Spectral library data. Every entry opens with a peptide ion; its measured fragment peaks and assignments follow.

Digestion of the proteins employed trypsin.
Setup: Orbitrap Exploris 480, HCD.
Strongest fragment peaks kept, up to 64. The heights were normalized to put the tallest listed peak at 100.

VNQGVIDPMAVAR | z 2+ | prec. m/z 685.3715
(101.071,12) "immonium Q"
(101.108,11)
(102.055,5)
(110.072,10)
(120.082,12)
(129.103,90)
(130.087,11)
(136.076,11)
(143.118,5)
(147.114,23)
(175.119,9) "y1"
(186.088,5)
(214.120,14) "b2"
(226.119,9)
(226.156,7)
(243.110,11)
(244.130,14)
(244.166,19)
(246.156,5) "y2"
(260.199,14)
(285.157,9) "internal QGV"
(300.132,7) "internal NQG"
(337.152,5)
(342.182,8) "b3"
(382.173,15) "b4-NH3"
(391.198,6)
(399.201,14) "b4"
(470.272,5)
(476.277,11)
(481.242,6) "b5-NH3"
(520.242,12)
(569.810,13) "y11-H2O 2+"
(590.283,6)
(636.257,5)
(639.338,9)
(644.358,100) "y6"
(675.858,5)
(676.354,10)
(676.842,12)
(703.363,5)
(730.386,7)
(759.386,36) "y7"
(849.476,50)
(872.471,69) "y8"
(875.414,10)
(893.445,5)
(971.540,15) "y9"
(978.519,9)
(980.480,6)
(981.438,5)
(1028.560,47) "y10"
(1079.505,21)
(1099.500,7)
(1109.511,12)
(1125.591,16)
(1126.595,19)
(1127.513,15)
(1139.579,5)
(1156.617,9) "y11"
(1222.590,5)
(1223.609,7)
(1240.614,18)
(1241.619,29)
(1242.586,25)
P(correct): 99%

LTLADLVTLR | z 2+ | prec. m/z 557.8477
(111.698,7)
(157.134,6) "internal LA-CO"
(169.136,6)
(175.120,9) "y1"
(177.055,7)
(185.129,8) "internal LA"
(187.145,52) "a2"
(197.130,23) "b2-H2O"
(215.140,36) "b2"
(300.158,9) "internal LAD"
(310.215,25) "b3-H2O"
(389.255,14) "y3"
(409.498,6)
(488.324,26) "y4"
(489.979,7)
(601.407,39) "y5"
(716.435,65) "y6"
(787.472,100) "y7"
(900.553,94) "y8"
(1001.611,23) "y9"
P(correct): 99%

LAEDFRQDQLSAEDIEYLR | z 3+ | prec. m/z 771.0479
(101.072,7) "immonium Q"
(102.056,7) "immonium E"
(104.054,8)
(120.081,11) "immonium F"
(129.103,11)
(131.083,6) "internal SA-CO"
(136.077,10) "immonium Y"
(157.135,51) "a2"
(159.078,7) "internal SA"
(175.120,18) "y1"
(185.130,51) "b2"
(201.089,8) "internal AE"
(201.125,6) "internal LS"
(245.079,7) "internal ED"
(429.201,7) "b4"
(451.271,15) "y3"
(488.235,8) "b8 2+"
(496.746,17)
(538.265,11)
(543.262,7) "b9-H2O 2+"
(547.268,6) "internal DFRQ"
(552.262,30) "b9 2+"
(580.313,45) "y4"
(586.297,7)
(586.785,6)
(594.810,14)
(608.807,8) "b10 2+"
(643.316,7) "b11-H2O 2+"
(652.329,7) "b11 2+"
(652.829,8) "b11 2+ 13C"
(693.398,49) "y5"
(707.426,19)
(753.392,9)
(790.360,8)
(791.341,12)
(808.425,58) "y6"
(868.438,9) "y14 2+"
(892.423,7)
(919.404,18)
(920.434,7) "y7-NH3"
(933.467,8) "y15-NH3 2+"
(937.468,62) "y7"
(941.981,28) "y15 2+"
(975.458,24) "b8"
(990.449,13)
(999.490,27) "y16 2+"
(1008.504,57) "y8"
(1020.458,11)
(1055.011,13) "y17-H2O 2+"
(1055.504,20) "y17-NH3 2+"
(1055.984,16)
(1064.017,69) "y17 2+"
(1077.535,7) "y9-H2O"
(1091.513,10)
(1095.538,100) "y9"
(1099.535,50) "y18 2+"
(1100.503,19)
(1103.518,51) "b9"
(1119.528,7)
(1188.606,8) "a10"
(1190.569,6)
(1208.628,17) "y10"
(1216.599,17) "b10"
(1336.688,7) "y11"
P(correct): 99%